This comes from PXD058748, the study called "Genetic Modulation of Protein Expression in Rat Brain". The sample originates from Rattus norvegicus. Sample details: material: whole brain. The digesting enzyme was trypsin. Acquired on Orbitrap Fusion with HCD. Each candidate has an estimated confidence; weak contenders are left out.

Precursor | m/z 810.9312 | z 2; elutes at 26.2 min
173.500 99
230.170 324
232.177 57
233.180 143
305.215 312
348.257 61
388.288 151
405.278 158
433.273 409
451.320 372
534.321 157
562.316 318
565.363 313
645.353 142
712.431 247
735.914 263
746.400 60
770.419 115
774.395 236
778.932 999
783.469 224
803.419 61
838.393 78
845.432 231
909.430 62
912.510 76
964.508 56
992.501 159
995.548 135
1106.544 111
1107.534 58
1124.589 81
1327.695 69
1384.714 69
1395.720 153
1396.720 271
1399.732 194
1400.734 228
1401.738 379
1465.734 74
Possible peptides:
1. (+304.21)-QEM(+15.99)EAFNK(+304.21) (almost certain)
Formula: C58[13C]14H115N13[15N]4O22S
Calculated mass: 1619.8474 Da
Error: +0.3 ppm
Intensity explained: 63%
Source protein: Spectrin beta chain, non-erythrocytic 2 (Sptbn2, Q9QWN8)
Taxon: Rattus norvegicus
Observed mass: 1619.848 Da
Labelled peaks:
  451.32 y1
  565.36 y2
  712.43 y3
  783.47 y4
  912.51 y5
  433.27 b1
  562.32 b2
  838.39 b4
  909.43 b5
  995.55 y6-CH4SO
  1124.59 y7-CH4SO
  645.35 b3-CH4SO
  774.40 b4-CH4SO
  845.43 b5-CH4SO
  992.50 b6-CH4SO
  1106.54 b7-CH4SO
  405.28 a1
  534.32 a2
  778.93 precursor-CH4SO^2
  305.22 cleaved tag